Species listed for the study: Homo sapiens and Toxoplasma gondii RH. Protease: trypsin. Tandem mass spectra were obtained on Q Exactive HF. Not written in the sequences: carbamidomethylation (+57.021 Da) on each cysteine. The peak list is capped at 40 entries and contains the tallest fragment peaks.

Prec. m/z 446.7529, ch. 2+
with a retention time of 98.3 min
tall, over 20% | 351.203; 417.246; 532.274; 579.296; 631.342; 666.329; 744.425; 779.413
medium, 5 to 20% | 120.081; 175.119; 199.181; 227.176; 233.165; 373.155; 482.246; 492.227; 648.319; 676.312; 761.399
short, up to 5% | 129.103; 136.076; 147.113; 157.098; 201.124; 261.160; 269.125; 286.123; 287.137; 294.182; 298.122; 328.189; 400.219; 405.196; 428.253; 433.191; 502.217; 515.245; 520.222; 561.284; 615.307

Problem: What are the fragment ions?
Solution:
147.11: y1
294.18: y2
351.20: y3
482.25: y4
579.30: y5
666.33: y6
779.41: y7
227.18: b2
129.10: y1-H2O
648.32: y6-H2O
761.40: y7-H2O
199.18: a2
201.12: internal LS
286.12: internal PMG
373.16: internal SPMG
433.19: internal PMGF
120.08: immonium F

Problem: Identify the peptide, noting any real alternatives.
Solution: LLSPMGFK
P(correct): 0.99